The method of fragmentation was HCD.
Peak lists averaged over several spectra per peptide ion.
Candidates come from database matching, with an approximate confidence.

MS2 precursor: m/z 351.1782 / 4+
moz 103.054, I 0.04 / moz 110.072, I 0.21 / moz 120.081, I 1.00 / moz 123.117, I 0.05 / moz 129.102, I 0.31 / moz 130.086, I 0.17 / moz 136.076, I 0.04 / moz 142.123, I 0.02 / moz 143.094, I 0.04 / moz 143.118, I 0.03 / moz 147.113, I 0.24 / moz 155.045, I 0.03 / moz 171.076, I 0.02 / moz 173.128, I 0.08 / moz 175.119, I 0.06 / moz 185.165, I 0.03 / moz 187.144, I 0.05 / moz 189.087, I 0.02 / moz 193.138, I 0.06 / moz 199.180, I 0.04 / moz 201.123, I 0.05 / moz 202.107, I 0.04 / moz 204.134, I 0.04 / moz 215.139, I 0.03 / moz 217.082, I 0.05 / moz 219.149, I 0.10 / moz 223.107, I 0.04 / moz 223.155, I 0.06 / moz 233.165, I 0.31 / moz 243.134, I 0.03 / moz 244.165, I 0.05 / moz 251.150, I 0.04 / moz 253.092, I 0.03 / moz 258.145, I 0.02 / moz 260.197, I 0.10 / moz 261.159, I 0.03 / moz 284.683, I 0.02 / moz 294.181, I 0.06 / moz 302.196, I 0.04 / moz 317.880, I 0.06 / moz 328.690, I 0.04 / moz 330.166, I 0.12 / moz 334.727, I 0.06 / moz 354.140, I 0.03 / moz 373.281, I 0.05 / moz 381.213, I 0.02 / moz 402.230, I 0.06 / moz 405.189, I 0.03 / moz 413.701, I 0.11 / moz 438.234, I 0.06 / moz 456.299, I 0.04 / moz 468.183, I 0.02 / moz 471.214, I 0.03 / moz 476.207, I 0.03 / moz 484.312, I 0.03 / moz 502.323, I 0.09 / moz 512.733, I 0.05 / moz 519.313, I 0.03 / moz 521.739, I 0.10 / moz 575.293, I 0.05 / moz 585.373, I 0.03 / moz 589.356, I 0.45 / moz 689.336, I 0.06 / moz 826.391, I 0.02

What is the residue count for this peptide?
12 residues in total.

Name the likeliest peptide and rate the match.
  VFITDHNHGSFK | almost certain

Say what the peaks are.
- 147.113: y1
- 294.181: y2
- 381.213: y3
- 438.234: y4
- 575.293: y5
- 689.336: y6
- 826.391: y7
- 413.701: y7(2+)
- 471.214: y8(2+)
- 521.739: y9(2+)
- 129.102: y1-18
- 130.086: y1-17
- 512.733: y9-18(2+)
- 219.149: a2
- 187.144: internal IT-28
- 189.087: internal TD-28
- 215.139: internal IT
- 217.082: internal TD
- 233.165: internal FI-28
- 253.092: internal DH
- 261.159: internal FI
- 330.166: internal ITD
- 354.140: internal TDH
- 468.183: internal TDHN
- 110.072: imm H
- 120.081: imm F

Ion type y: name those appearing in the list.
y1, y2, y3, y4, y5, y6, y7, y8 and y9.

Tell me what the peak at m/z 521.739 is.
The m/z 521.739 peak is y9(2+), meaning the last 9 residues (TDHNHGSFK), charge 2+.

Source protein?
Putative lipopolysaccharide biosynthesis O-acetyl transferase WbbJ (wbbJ, P37750), residues 100 to 111.

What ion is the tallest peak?
The signal at m/z 120.081 corresponds to imm F, namely the immonium ion of phenylalanine.